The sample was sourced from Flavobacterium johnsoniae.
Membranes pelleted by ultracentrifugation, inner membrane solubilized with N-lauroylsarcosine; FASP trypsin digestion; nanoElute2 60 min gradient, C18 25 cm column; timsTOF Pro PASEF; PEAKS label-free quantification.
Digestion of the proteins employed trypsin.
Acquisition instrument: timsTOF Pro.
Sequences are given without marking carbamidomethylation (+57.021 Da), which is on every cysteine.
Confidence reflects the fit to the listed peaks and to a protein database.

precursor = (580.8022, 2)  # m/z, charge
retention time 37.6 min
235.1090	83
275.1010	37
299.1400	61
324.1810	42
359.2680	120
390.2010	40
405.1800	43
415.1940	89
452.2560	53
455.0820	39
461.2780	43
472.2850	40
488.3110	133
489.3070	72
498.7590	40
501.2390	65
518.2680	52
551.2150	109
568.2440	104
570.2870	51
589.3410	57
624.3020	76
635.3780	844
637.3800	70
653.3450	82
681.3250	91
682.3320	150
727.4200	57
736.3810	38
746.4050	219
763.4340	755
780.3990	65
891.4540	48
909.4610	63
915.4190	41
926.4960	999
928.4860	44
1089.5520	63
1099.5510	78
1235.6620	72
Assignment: AYYQFELVK [secure]
Precursor error: -1.3 ppm; Cleavages seen: 7 of 8; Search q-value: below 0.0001; Observed mass: 1159.590 Da
Peak identities:
* 235.1090 = b2
* 359.2680 = y3
* 390.2010 = int FEL
* 405.1800 = int QFE
* 488.3110 = y4
* 568.2440 = int YQFE
* 635.3780 = y5
* 746.4050 = y6-NH3
* 763.4340 = y6
* 909.4610 = y7-NH3
* 915.4190 = b7
* 926.4960 = y7
* 1089.5520 = y8